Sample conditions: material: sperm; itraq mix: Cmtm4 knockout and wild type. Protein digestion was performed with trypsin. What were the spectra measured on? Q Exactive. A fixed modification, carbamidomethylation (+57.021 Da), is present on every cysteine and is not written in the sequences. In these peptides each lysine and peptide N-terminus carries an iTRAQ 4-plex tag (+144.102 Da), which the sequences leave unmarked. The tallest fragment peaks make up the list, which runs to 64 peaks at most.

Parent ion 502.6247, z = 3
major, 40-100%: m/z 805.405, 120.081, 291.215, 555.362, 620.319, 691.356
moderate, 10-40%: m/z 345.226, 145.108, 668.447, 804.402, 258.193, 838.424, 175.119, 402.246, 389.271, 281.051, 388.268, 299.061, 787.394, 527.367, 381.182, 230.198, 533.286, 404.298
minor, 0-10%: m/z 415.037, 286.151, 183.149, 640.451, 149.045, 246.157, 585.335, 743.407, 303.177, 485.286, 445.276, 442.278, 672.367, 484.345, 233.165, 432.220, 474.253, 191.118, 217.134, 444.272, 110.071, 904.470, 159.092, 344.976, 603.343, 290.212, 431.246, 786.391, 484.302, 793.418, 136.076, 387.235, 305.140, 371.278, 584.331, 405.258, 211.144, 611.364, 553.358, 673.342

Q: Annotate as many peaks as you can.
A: 175.12 y1 +R; 303.18 y2 +Q; 402.25 y3 +V; 533.29 y4 +M; 620.32 y5 +S; 691.36 y6 +A; 838.42 y7 +F; 246.16 b1 +T; 345.23 b2 +V; 442.28 b3 +P; 555.36 b4 +L; 668.45 b5 +L; 286.15 y2-NH3; 673.34 y6-H2O; 527.37 a4; 640.45 a5; 183.15 int. PL-CO; 211.14 int. PL; 120.08 imm F; 145.11 intact tag

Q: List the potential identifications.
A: TVPLLFASMVQR - 99%